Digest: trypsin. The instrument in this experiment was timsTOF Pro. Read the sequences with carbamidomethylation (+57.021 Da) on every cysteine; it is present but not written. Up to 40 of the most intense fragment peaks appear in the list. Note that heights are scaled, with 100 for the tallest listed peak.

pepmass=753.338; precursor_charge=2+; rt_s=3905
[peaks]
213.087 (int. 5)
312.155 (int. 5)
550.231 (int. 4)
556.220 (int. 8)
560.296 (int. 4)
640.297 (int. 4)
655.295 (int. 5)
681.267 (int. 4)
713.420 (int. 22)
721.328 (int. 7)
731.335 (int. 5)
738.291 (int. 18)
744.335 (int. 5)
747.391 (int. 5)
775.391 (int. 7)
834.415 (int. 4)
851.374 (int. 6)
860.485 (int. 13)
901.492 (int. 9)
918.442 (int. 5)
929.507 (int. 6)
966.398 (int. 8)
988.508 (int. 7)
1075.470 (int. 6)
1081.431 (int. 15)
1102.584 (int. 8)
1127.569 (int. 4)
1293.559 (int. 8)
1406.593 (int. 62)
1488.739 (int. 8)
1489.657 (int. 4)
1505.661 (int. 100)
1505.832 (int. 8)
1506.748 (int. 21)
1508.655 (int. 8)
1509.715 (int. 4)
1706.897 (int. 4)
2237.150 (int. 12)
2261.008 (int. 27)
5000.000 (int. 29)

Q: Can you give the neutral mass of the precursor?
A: Applying (m/z − 1.00728) × 2 yields 1504.661 Da.

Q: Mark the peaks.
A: y4 550.231, y5 +M 681.267, y6 +G 738.291, y7 +I 851.374, y8 +D 966.398, y9 +D 1081.431, y12 +PDI 1406.593, b3 +VPD 312.155, b6 +IDD 655.295, prec-H2O(2+) 744.335, prec 1505.661

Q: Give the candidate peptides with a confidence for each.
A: VPDIDDIGMMEDR, 99%

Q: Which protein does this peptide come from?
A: Malate synthase (EDS130_LOCUS4379, A0A813SA15, Adineta ricciae), residues 631 to 643; the same sequence is also encoded elsewhere (other genes: 1).

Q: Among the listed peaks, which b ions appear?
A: b3 and b6.

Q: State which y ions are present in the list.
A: y4, y5, y6, y7, y8, y9 and y12.